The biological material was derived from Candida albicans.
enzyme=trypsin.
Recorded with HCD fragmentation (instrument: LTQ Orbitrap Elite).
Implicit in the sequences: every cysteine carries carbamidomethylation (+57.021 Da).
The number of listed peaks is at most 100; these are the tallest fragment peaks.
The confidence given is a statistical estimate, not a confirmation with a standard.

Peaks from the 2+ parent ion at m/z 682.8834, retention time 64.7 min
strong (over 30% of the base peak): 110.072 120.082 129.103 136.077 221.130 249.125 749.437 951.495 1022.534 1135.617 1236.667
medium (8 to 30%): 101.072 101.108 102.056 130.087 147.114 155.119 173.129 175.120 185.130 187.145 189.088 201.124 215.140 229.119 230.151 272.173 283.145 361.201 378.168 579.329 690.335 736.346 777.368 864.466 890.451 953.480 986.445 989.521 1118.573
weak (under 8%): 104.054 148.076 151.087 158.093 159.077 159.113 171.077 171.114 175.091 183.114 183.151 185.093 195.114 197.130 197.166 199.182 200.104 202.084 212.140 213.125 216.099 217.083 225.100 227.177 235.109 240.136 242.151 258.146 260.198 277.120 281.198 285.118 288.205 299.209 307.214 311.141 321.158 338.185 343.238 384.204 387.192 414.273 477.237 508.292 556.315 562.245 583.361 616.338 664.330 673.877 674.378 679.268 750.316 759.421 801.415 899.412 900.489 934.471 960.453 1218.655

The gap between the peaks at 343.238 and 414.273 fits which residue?
The gap amounts to 71.035; the matching residue is alanine (A) at residue mass 71.037.

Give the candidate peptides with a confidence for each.
KTLASDGIAGLYR
Assignment confidence: 99%

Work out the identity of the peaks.
101.108 is a1, 136.077 is Y immonium, 158.093 is y1-NH3, 175.120 is y1, 212.140 is b2-H2O, 213.125 is b2-NH3, 230.151 is b2, 242.151 is internal-GIA, 321.158 is y2-NH3, 338.185 is y2, 343.238 is b3, 387.192 is internal-LASD, 414.273 is b4, 508.292 is y4, 579.329 is y5, 616.338 is b6, 673.877 is parent-H2O 2+, 674.378 is parent-NH3 2+, 749.437 is y7, 864.466 is y8, 934.471 is y9-NH3, 951.495 is y9, 1022.534 is y10, 1135.617 is y11, 1218.655 is y12-H2O, 1236.667 is y12

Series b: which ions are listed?
b2, b3, b4 and b6.

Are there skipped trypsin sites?
The count is 1, after K1.